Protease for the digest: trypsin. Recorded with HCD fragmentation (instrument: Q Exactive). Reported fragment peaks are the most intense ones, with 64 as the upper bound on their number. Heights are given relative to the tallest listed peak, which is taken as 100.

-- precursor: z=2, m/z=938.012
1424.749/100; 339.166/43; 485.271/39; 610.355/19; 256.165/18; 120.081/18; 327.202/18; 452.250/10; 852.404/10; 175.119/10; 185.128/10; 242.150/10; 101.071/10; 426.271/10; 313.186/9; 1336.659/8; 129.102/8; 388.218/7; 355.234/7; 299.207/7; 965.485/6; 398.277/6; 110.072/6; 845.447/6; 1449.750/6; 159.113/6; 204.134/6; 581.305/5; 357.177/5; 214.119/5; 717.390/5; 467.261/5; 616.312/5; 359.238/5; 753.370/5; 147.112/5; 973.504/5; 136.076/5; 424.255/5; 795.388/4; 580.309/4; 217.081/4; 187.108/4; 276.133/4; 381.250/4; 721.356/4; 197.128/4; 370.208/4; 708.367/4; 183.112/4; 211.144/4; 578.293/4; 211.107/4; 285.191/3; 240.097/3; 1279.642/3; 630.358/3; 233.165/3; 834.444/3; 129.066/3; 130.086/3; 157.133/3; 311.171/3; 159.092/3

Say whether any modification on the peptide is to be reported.
No modifications to list.

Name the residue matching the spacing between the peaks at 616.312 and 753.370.
The step is 137.058; histidine (H) has residue mass 137.059 and matches it.

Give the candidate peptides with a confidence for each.
LAAAVLGGVEQIHMPPGSK (prob. 99%)

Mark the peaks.
147.11 is y1, 388.22 is y4, 485.27 is y5, 616.31 is y6, 753.37 is y7, 1279.64 is y12, 1336.66 is y13, 1449.75 is y14, 185.13 is b2, 256.17 is b3, 327.20 is b4, 426.27 is b5, 630.36 is b13++, 129.10 is y1-H2O, 130.09 is y1-NH3, 370.21 is y4-H2O, 467.26 is y5-H2O, 157.13 is a2, 299.21 is a4, 398.28 is a5, 214.12 is internal-AAA, 242.15 is internal-AAV, 313.19 is internal-AAAV, 339.17 is internal-PPGS, 355.23 is internal-AAVL, 357.18 is internal-VEQ, 101.07 is imm(Q), 110.07 is imm(H)

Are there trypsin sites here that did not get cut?
No site was missed.